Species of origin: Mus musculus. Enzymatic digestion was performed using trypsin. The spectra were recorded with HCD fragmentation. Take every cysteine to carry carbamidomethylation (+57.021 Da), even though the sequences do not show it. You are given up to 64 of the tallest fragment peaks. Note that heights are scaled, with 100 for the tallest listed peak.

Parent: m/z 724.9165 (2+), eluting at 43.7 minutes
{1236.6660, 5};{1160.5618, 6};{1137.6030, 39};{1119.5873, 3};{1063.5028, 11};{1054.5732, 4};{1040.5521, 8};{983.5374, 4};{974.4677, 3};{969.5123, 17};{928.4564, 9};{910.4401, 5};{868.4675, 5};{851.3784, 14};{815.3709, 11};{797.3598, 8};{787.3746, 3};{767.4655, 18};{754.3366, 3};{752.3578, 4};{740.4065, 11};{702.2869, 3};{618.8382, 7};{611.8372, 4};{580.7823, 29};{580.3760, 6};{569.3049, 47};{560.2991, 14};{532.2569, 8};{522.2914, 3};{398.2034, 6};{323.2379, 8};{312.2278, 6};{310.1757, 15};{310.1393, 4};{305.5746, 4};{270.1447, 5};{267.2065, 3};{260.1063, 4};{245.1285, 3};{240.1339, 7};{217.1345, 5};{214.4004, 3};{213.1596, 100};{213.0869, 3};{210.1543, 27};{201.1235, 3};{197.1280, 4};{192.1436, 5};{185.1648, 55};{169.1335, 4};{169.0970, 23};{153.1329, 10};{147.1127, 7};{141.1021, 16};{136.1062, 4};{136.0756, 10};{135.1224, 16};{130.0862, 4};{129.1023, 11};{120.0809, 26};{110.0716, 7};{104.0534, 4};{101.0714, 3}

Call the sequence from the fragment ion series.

Precursor m/z 724.9165, charge 2+, neutral mass 1447.818 Da.

For the y series, read from the C-terminus and start from water plus a proton (19.018):
y1 153.1329: +134.1151 = K(+6.02)
y2 210.1543: +57.0214 = G
y3 323.2379: +113.0836 = L/I
y(n) 580.3760: +257.1381 = a mass that would fit E + K, or R + T
y(n) 740.4065: +160.0305 = C(+57.02)
y(n) 868.4675: +128.0610 = Q
y(n) 969.5123: +101.0448 = T
y(n) 1040.5521: +71.0398 = A
y(n) 1137.6030: +97.0509 = P
y(n) 1236.6660: +99.0630 = V
End of the y ladder to MH+: 212.16 = a mass that would fit L/I + V

The b ladder begins at 1.007 (a proton) and is read from the N-terminus:
b2 213.1596: +212.1523 = a mass that would fit L/I + V
b3 312.2278: +99.0682 = V

Putting the steps together: [212.1523 Da]VPATQC[257.1381 Da]LGK[Label:13C(6)]. This is not a full sequence. I and L are not distinguished.

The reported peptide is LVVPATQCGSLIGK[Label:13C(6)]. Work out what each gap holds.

LV accounts for the 212.1523 gap (calc. 212.152).
GSL accounts for the 257.1381 gap (calc. 257.138).
The peptide's calculated mass is 1447.816 Da.

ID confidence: 99%
Annotated peaks: y1 at 153.1329 | y2 at 210.1543 | y3 at 323.2379 | y6 at 580.3760 | y7 at 740.4065 | y8 at 868.4675 | y9 at 969.5123 | y10 at 1040.5521 | y11 at 1137.6030 | y11^2+ at 569.3049 | y12 at 1236.6660 | y12^2+ at 618.8382 | b2 at 213.1596 | b3 at 312.2278 | y1-H2O at 135.1224 | y1-NH3 at 136.1062 | y2-H2O at 192.1436 | y11-H2O at 1119.5873 | y11-H2O^2+ at 560.2991 | a2 at 185.1648 | int PA-CO at 141.1021 | int PA at 169.0970 | int VP-CO at 169.1335 | int VP at 197.1280 | int SL at 201.1235 | int PAT at 270.1447 | int PATQ at 398.2034 | Q immonium at 101.0714